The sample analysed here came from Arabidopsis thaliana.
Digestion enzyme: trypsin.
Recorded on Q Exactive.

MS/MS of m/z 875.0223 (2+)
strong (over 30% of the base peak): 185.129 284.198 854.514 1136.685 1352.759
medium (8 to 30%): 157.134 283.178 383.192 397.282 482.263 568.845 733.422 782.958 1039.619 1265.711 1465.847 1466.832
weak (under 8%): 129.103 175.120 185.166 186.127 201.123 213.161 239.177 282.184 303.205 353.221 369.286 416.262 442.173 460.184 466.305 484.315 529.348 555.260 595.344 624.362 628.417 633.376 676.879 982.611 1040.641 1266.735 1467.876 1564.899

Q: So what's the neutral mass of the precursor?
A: First m/z − 1.00728, then × 2: 1748.030 Da.

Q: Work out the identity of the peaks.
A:
ion	m/z
y(10)	1136.685
b(3)	284.198
y(7)	854.514
b(2)	185.129
y(12)	1352.759
internal PGK	283.178
y(10)++	568.845
y(14)++	782.958
a(2)	157.134
y(13)++	733.422
y(13)	1465.847
y(11)	1265.711
y(9)	1039.619
b(4)	397.282
y(1)	175.120
y(12)++	676.879
internal IV	213.161
y(5)	628.417
internal IV-CO	185.166
b(5)	484.315
b(5)-H2O	466.305
a(4)	369.286
y(11)-H2O++	624.362
y(4)	529.348
internal IS	201.123
y(8)	982.611
y(14)	1564.899
b(6)-H2O	595.344
y(3)	416.262

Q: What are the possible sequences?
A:
1. AIVISEPGKPEVLQLR [0.99]

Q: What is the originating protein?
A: Enoyl reductase (ER) domain-containing protein (At4g21580, A0A178V300), residues 3 to 18 (not unique: other genes encoding it, 1).